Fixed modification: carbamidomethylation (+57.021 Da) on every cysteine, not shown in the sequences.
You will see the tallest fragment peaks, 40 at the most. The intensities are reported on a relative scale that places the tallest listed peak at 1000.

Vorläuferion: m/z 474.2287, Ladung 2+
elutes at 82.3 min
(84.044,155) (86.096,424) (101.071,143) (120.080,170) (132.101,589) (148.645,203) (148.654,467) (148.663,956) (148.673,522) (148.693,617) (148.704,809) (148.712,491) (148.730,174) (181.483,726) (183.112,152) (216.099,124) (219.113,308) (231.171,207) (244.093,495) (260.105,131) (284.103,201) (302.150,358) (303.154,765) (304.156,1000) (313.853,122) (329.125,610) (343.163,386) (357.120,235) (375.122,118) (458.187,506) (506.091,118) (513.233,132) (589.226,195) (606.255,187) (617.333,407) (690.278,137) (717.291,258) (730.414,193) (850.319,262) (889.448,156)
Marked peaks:
mz,ion
132.10,y1
231.17,y2
244.09,b2
343.16,b3
458.19,b4
589.23,b5
717.29,b6
216.10,a2
84.04,immonium E-H2O
86.10,immonium L/I
101.07,immonium Q
Peptide call: NEVDMQVL
Probability: 99%
Calculated mass: 946.4430 Da
Intensity explained: 25%
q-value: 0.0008

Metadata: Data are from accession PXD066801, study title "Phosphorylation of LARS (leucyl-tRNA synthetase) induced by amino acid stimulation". Taxon: Homo sapiens. Conditions of this sample: strain: HEK293T; material: cells; genotype: overexpression of FLAG-tagged LARS; extract: anti-FLAG affinity purification, in-gel digest of LARS band. Proteolysis: trypsin. Which instrument? Orbitrap Eclipse.